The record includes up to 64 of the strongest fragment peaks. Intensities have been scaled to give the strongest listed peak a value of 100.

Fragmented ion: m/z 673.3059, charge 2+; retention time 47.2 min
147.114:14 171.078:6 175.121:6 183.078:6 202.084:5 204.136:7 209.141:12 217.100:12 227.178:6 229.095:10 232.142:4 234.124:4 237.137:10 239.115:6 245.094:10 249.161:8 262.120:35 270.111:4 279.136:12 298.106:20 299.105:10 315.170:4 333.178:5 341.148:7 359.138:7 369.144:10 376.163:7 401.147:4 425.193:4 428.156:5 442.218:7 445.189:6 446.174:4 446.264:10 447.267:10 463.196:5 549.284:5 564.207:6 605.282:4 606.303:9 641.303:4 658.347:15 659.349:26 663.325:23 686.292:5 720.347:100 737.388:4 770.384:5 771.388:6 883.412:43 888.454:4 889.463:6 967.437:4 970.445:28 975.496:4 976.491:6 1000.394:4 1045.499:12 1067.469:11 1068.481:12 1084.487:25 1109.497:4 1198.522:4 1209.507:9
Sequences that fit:
1) FNNSYGGGGGRPY - 99%
Precursor mass error: +9.3 ppm; Explained intensity: 53%; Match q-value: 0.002; Neutral mass: 1344.597 Da; Stretches of unproven order: G9-R11, P12-Y13
Fragment annotation: 279.136 y2, 549.284 y5, 606.303 y6, 663.325 y7, 720.347 y8, 883.412 y9, 970.445 y10, 1084.487 y11, 1198.522 y12, 262.120 b2, 376.163 b3, 463.196 b4, 1067.469 b11, 245.094 b2-NH3, 359.138 b3-NH3, 445.189 b4-H2O, 446.174 b4-NH3, 234.124 a2, 202.084 int(NS), 229.095 int(NN), 1068.481 b11 isotope

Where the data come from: Origin (species): Bombyx mori. Recorded for this sample: material: whole animal; time: egg, freshly laid (white); stage: egg. The digestion used trypsin. How were the spectra acquired? On Orbitrap Exploris 480, using HCD.